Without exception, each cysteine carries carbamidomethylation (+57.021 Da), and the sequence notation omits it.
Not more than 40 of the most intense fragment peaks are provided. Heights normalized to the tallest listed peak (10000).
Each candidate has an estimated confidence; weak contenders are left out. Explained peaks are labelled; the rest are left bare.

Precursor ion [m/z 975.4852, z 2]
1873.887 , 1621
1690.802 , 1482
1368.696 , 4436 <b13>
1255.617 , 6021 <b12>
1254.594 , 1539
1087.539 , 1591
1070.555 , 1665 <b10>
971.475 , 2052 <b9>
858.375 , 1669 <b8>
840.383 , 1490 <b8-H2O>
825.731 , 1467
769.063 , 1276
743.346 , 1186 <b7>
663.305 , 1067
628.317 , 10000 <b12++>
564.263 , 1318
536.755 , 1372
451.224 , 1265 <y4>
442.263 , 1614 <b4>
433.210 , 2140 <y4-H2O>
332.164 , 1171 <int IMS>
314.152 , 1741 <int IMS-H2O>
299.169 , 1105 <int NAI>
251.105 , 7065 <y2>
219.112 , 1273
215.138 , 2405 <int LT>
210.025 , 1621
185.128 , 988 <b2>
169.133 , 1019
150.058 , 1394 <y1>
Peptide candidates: {"ALKEADN[Deamidated]DIVNAIMSLTM": "fairly confident, 95%"}
Formula: C82H140N20O30S2
Precursor mass error: +3.7 ppm
Explained intensity: 75%
Backbone bonds with an ion: 11 of 17
Taxon: Caenorhabditis elegans

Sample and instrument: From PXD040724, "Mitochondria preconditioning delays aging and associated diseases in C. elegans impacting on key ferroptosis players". The material is from Caenorhabditis elegans. Proteins were cut into peptides with trypsin. MS used: Q Exactive.